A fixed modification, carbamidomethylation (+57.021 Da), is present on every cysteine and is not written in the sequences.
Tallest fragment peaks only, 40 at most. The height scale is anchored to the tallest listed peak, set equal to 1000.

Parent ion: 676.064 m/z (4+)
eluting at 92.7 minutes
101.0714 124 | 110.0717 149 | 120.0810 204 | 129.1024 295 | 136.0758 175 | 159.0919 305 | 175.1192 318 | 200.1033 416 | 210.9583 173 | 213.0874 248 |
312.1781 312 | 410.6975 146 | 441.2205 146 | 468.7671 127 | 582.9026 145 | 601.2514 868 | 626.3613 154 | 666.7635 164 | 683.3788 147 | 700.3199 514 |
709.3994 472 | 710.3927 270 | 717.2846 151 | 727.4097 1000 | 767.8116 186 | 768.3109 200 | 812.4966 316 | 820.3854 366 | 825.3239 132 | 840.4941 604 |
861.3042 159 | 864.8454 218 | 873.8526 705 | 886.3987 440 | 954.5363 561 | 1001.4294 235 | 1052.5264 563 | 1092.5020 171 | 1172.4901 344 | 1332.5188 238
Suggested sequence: GVIKEVTIN(+0.98)PDTTCGNDWVCEHR
Confidence: very likely
Elemental formula: C113H177N33O40S2
Calculated monoisotopic mass: 2700.2272 Da
Matched intensity: 51%
Cleavages seen: 13 of 22
Residues whose order the peaks leave open: G1-N9, G15-N16
Identified fragments: 175.1192: y1, 312.1781: y2, 441.2205: y3, 601.2514: y4, 700.3199: y5, 886.3987: y6, 1001.4294: y7, 1172.4901: y9, 1332.5188: y10, 666.7635: y10(2+), 717.2846: y11(2+), 767.8116: y12(2+), 825.3239: y13(2+), 873.8526: y14(2+), 582.9026: y14(3+), 864.8454: y14-H2O(2+), 129.1024: a2, 213.0874: internal N(+0.98)P, 110.0717: immonium H, 159.0919: immonium W, 768.3109: y12(2+) isotope

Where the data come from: The sample was prepared from Homo sapiens. Sample conditions: material: stimulated saliva; extract: LysC and trypsin digest; method: nano-LC C18 reversed phase, Q Exactive HF, top12 DDA HCD. Precursor fragmentation: HCD.